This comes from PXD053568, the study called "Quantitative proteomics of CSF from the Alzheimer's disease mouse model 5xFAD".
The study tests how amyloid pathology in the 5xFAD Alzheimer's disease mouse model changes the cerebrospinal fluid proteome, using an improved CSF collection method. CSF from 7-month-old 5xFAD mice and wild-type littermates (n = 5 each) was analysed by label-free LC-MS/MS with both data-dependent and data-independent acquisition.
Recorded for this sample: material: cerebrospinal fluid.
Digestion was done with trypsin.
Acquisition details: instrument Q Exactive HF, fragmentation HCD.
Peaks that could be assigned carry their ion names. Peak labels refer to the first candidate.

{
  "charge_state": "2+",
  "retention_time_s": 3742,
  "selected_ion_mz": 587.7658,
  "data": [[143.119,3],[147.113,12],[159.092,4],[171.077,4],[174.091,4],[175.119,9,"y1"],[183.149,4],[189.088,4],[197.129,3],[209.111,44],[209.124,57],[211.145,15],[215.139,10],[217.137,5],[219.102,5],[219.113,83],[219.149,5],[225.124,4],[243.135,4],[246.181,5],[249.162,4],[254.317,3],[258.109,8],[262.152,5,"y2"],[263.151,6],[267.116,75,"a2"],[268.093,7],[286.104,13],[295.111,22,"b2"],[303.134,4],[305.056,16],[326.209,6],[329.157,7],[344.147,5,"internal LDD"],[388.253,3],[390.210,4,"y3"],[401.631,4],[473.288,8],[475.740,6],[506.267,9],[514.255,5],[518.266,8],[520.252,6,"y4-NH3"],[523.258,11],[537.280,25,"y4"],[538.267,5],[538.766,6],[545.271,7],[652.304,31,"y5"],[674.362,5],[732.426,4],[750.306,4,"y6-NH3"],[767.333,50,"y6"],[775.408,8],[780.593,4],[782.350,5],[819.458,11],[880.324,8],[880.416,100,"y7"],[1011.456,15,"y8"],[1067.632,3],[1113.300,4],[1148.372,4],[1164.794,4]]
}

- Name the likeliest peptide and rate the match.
  YMLDDFQSR (confidence 0.99)